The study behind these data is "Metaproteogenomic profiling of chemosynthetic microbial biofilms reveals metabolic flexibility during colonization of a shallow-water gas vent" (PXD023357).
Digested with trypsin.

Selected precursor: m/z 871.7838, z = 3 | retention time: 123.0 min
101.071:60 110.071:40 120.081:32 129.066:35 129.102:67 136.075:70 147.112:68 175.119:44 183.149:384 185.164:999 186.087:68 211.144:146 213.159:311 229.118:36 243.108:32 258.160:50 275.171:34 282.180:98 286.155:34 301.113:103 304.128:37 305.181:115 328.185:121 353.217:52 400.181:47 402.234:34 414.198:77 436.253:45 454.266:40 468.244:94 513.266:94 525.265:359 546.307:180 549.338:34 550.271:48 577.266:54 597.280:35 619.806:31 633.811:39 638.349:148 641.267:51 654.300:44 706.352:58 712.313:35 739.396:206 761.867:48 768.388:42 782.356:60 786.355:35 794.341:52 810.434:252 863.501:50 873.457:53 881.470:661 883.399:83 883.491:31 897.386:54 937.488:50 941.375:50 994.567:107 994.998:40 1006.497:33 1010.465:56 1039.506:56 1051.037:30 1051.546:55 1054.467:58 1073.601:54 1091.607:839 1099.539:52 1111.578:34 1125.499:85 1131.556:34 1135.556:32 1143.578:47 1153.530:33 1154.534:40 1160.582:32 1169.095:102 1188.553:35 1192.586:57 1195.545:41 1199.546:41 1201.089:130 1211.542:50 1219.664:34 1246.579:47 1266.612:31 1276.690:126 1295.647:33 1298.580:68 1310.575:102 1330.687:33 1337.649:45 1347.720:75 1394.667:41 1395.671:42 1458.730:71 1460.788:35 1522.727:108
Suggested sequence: VIDGQLDGAHM(ox)LAGQPIAATIGYGTK, 0.50; or VIDGQLDGAHM(ox)LAGQPLAATIGYGTK, 0.50
Peak identities (best match): 101.071 -> Q immonium, 110.071 -> H immonium, 129.066 -> internal GA, 129.102 -> y1-H2O, 136.075 -> Y immonium, 147.112 -> y1, 183.149 -> internal PI-CO, 185.164 -> a2, 186.087 -> internal GQ, 211.144 -> internal PI, 213.159 -> b2, 229.118 -> internal ID, 282.180 -> internal PIA, 301.113 -> internal DGQ, 305.181 -> y3, 328.185 -> b3, 353.217 -> internal PIAA, 414.198 -> internal IDGQ, 454.266 -> internal PIAAT, 468.244 -> y4, 513.266 -> b5, 525.265 -> y5, 546.307 -> y11++, 577.266 -> b11++, 633.811 -> b12++, 638.349 -> y6, 739.396 -> y7, 761.867 -> b15++, 810.434 -> y8, 881.470 -> y9, 1006.497 -> b10, 1051.037 -> y21++, 1051.546 -> y21++ iso1, 1073.601 -> y11-H2O, 1091.607 -> y11, 1111.578 -> y23-CH4SO++, 1143.578 -> y23++, 1153.530 -> b11, 1154.534 -> b11 iso1, 1169.095 -> y24-CH4SO++, 1192.586 -> y24-NH3++, 1201.089 -> y24++, 1219.664 -> y12, 1266.612 -> b12, 1276.690 -> y13, 1330.687 -> y14-NH3, 1337.649 -> b13, 1347.720 -> y14, 1394.667 -> b14, 1395.671 -> b14 iso1, 1458.730 -> b15-CH4SO, 1522.727 -> b15